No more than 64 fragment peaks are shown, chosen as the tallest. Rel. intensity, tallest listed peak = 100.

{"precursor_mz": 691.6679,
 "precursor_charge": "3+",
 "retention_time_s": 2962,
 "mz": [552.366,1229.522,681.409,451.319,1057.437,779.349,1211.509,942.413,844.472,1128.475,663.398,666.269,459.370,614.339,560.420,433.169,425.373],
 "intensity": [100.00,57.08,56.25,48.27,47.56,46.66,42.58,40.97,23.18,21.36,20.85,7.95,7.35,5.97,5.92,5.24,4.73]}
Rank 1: DC(cam)RYALYDATYETK(tmtpro) (confidence 99%)
Mods: carbamidomethylation on C2 and a TMTpro tag on K14; Molecular formula: C85[13C]7H138N20[15N]2O30S; Error: -1.3 ppm; Intensity explained: 95%; Precursor neutral mass: 2071.982 Da
Peak assignments: y1 at 451.319; y2 at 552.366; y3-18 at 663.398; b5 at 666.269; y3 at 681.409; b6 at 779.349; y4 at 844.472; b7 at 942.413; b8 at 1057.437; b9 at 1128.475; b10-18 at 1211.509; b10 at 1229.522

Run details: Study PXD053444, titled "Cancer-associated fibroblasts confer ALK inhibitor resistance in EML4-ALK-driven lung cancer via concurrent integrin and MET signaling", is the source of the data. The sample originates from Homo sapiens. The peptides come from proteins digested with trypsin. Instrument = Q Exactive.